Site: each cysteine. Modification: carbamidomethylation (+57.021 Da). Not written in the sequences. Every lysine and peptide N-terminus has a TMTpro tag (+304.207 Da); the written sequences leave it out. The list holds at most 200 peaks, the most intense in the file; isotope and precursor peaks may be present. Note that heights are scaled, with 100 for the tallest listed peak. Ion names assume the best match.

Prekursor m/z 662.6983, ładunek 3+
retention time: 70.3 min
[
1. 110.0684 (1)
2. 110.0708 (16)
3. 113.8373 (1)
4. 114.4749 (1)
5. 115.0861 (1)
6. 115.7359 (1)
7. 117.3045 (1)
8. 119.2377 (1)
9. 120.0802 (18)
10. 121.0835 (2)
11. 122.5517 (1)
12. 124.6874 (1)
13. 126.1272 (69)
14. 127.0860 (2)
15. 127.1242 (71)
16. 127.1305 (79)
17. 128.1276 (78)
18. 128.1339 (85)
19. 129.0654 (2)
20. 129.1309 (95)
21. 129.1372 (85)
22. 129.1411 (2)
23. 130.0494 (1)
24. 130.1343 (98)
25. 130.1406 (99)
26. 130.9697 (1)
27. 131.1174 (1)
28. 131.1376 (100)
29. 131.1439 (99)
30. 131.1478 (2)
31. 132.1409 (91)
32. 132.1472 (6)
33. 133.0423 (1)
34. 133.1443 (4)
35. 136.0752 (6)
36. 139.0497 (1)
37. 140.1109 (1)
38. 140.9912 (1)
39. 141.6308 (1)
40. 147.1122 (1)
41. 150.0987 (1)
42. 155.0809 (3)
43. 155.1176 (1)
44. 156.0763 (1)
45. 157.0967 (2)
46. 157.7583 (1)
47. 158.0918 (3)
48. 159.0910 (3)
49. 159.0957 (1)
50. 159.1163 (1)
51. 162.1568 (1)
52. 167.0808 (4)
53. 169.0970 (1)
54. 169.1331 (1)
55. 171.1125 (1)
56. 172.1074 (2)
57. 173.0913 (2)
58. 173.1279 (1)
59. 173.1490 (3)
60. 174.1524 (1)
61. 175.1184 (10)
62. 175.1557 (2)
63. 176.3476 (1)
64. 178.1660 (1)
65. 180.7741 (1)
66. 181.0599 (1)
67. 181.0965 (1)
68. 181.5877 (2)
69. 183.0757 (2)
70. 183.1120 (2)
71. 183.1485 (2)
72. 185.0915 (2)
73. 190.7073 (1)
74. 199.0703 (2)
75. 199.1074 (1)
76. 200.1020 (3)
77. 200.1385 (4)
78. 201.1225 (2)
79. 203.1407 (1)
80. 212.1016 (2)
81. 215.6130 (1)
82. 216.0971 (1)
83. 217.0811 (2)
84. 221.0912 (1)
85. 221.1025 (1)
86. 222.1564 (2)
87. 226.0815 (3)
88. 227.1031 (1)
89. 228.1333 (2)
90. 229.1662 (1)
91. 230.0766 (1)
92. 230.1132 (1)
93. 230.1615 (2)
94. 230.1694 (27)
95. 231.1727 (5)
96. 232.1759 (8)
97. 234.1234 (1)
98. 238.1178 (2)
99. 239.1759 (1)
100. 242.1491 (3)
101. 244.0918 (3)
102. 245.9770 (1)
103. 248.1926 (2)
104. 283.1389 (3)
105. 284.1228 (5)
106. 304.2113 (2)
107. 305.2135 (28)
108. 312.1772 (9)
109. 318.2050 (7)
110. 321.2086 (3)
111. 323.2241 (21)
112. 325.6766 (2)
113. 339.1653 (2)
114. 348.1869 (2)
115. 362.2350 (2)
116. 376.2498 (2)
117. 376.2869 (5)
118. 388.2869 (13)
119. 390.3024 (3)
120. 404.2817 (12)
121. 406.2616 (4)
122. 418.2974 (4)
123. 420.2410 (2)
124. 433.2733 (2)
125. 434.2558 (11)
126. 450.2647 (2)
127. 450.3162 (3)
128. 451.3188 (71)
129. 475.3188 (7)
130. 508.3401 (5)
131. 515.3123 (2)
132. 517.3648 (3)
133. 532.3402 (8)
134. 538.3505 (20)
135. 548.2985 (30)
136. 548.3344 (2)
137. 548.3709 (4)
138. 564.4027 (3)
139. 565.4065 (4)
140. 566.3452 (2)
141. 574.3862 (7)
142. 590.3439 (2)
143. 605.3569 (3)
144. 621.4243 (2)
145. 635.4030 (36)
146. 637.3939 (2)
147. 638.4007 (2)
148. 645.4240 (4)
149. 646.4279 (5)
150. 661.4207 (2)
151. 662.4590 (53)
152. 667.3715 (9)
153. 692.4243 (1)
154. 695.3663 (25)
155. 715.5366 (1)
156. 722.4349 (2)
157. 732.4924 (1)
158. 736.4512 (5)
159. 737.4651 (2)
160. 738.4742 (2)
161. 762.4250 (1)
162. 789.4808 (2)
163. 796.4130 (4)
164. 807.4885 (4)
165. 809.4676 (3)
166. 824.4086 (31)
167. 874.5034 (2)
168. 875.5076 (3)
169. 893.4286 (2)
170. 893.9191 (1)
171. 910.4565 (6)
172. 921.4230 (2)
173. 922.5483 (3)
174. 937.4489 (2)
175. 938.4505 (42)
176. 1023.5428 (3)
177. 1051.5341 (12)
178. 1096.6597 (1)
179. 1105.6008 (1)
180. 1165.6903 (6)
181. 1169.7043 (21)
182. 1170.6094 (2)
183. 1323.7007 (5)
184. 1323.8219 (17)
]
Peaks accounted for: 120.0802 = immonium F, 121.0835 = immonium F iso1, 126.1272 = reporter, 127.1242 = reporter, 127.1305 = reporter, 128.1276 = reporter, 128.1339 = reporter, 129.1309 = reporter, 129.1372 = reporter, 129.1411 = reporter, 130.1343 = reporter, 130.1406 = reporter, 131.1376 = reporter, 131.1439 = reporter, 131.1478 = reporter, 132.1409 = reporter, 132.1472 = reporter, 133.1443 = reporter, 155.0809 = AT-H2O internal, 157.0967 = PS-CO internal, 167.0808 = PS-H2O internal, 171.1125 = TP-CO internal, 172.1074 = QA-CO internal, 173.0913 = AT internal, 181.0965 = TP-H2O internal, 185.0915 = PS internal, 199.1074 = TP internal, 200.1020 = QA internal, 200.1385 = NL-CO internal, 216.0971 = EN-CO internal, 226.0815 = EN-H2O internal, 228.1333 = NL internal, 242.1491 = LQ internal, 244.0918 = EN internal, 305.2135 = whole tag, 318.2050 = y3++, 406.2616 = a1, 434.2558 = b1, 451.3188 = y1, 538.3505 = y2, 548.2985 = b2, 635.4030 = y3, 667.3715 = a3, 695.3663 = b3, 736.4512 = y4, 789.4808 = y5-H2O, 796.4130 = a4, 807.4885 = y5, 824.4086 = b4, 910.4565 = a5, 921.4230 = b5-NH3, 938.4505 = b5, 1023.5428 = a6, 1051.5341 = b6
Candidate: ENFENLQATPSK
P(correct): 0.99
Competing matches: -
Error: +0.8 ppm
Cleavages seen: 11 of 11
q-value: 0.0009
Protein match: Microtubule-associated tumor suppressor 1 homolog (Mtus1, Q5HZI1)
Residues: 222-233

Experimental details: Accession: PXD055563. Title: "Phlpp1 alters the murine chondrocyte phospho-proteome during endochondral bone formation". Taxonomy: Mus musculus. Cell lysis in SDS/TEAB, S-trap trypsin digestion, TMTpro labelling, basic pH fractionation into 12 concatenated fractions; part analysed as total proteome, rest Fe-NTA phosphopeptide enriched; nanoLC C18 120 min gradient, Orbitrap Eclipse DDA. Sample conditions: material: chondrocytes; extract: total protein (unenriched); fraction: 12. Cleavage enzyme: trypsin.